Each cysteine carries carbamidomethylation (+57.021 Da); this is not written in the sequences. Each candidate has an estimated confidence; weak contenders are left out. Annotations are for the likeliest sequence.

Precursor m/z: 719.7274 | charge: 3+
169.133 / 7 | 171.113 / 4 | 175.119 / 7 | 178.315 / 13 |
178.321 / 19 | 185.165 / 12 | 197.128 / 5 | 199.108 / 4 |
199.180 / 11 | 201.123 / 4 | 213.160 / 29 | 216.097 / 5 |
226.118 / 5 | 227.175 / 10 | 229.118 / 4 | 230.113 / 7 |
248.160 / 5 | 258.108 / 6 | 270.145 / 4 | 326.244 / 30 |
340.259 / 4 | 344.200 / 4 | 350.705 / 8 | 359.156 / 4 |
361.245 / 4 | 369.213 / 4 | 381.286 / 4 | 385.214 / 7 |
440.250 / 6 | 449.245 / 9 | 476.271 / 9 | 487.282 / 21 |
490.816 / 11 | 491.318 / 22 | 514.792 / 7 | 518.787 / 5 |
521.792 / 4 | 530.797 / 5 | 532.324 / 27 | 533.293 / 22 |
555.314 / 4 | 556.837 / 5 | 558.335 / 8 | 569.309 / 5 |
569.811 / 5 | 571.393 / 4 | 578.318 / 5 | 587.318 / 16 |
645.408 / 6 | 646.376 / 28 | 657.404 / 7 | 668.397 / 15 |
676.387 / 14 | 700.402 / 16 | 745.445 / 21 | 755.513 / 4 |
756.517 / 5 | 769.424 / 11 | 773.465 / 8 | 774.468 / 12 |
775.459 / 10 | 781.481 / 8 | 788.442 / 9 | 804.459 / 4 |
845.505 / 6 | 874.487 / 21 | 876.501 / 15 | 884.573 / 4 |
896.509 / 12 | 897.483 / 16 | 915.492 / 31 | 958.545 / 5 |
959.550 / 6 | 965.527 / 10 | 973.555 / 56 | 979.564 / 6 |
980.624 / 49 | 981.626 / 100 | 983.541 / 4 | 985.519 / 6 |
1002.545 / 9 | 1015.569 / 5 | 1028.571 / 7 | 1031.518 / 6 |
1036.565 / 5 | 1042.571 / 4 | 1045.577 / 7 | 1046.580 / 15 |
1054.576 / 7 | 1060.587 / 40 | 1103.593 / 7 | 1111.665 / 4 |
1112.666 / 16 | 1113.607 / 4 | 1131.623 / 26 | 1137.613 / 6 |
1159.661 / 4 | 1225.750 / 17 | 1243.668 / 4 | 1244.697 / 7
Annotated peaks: 248.160 y2 +TK, 361.245 y3 +L, 476.271 y4 +D, 533.293 y5 +G, 646.376 y6 +I, 745.445 y7 +V, 874.487 y8 +E, 1002.545 y9 +Q, 1103.593 y10 +T, 197.128 b2 +VP, 555.314 b6, 668.397 b7 +I, 781.481 b8 +I, 896.509 b9 +D, 983.541 b10 +S, 1054.576 b11 +A, 985.519 y9-NH3, 965.527 b10-H2O, 1036.565 b11-H2O, 1137.613 b12-H2O, 169.133 a2
Leading candidate: VPVGTTIIDSATQEVIGDLTK
Assignment confidence: confident
Also possible: none in contention
Modifications: none | Theoretical neutral mass: 2156.1576 Da | Bonds covered: 15 of 20 | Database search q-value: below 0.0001 | Observed mass: 2156.160 Da
Probably co-isolated: LLLAGQDLATISNAQIPFLR, charge 3, m/z 718.75; its peaks: 175.119 y1, 227.175 b2, 340.259 b3, 532.324 y4, 645.408 y5, 773.465 y6, 958.545 y8, 1045.577 y9

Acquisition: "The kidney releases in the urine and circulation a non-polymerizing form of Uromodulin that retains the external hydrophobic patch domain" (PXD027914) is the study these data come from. Protease used: trypsin. Fragmentation = HCD.